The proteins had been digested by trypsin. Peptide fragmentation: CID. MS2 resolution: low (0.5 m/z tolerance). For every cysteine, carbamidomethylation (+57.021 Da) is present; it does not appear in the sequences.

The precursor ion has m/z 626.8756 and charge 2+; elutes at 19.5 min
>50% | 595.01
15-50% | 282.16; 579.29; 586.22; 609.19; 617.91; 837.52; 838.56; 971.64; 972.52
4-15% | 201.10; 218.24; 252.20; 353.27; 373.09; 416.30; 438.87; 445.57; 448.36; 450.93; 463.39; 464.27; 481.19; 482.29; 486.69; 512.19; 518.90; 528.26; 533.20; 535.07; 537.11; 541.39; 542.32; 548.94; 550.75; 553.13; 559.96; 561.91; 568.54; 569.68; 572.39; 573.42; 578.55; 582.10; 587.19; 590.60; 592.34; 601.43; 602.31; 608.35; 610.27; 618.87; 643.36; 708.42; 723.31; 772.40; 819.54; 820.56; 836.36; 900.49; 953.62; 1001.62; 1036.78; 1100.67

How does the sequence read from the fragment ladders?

The neutral mass calculated from the precursor m/z 626.8756 and charge 2+ is 1251.737 Da.

y ladder, read from the C-terminal end, beginning with water plus a proton (19.018):
y 252.20: +233.18 = a gap (residues unknown)
y 353.27: +101.07 = T
y 481.19: +127.92 = K/Q
y 723.31: +242.12 = a gap, perhaps E + L/I, or K/Q + N
y 837.52: +114.21 = N
y 971.64: +134.12 = a gap (residues unknown)
Delta mass, final y ion to intact peptide (MH+): 281.10 = a gap (residues unknown)

b ions in order from the N-terminus, measured from a proton (1.007):
b 282.16: +281.15 = a gap (residues unknown)
b 416.30: +134.14 = a gap (residues unknown)
b 643.36: +227.06 = a gap, perhaps A + R, or K/Q + V, or L/I + N
b 772.40: +129.04 = E
b 900.49: +128.09 = K/Q
b 1001.62: +101.13 = T
b 1100.67: +99.05 = V
Last b ion to whole peptide (MH+, less water): 134.06 = a gap (residues unknown)

Between the cleavages of b 643.36 and y 723.31, by the precursor mass: 112.92 = L/I

Putting the steps together: (281.15 Da)(134.14 Da)NLE(K/Q)TV(134.06 Da). This is not a full sequence. Leu and Ile weigh the same, so both are written L.

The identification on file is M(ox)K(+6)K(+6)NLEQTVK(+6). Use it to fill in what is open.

281.15 = M(ox)K(+6) (calculated 281.150)
134.14 = K(+6) (calculated 134.115)
134.06 = K(+6) (calculated 134.115)
Peptide mass: 1251.735 Da (calculated).

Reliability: high
Assignments: 252.20 = y2+, 353.27 = y3+, 481.19 = y4+, 723.31 = y6+, 837.52 = y7+, 971.64 = y8+, 282.16 = b2+, 416.30 = b3+, 643.36 = b5+, 772.40 = b6+, 900.49 = b7+, 1001.62 = b8+, 1100.67 = b9+, 463.39 = y4-H2O+, 464.27 = y4-NH3+, 592.34 = y5-H2O+, 819.54 = y7-H2O+, 953.62 = y8-H2O+, 617.91 = prec-H2O++, 838.56 = y7+ 13C, 972.52 = y8+ 13C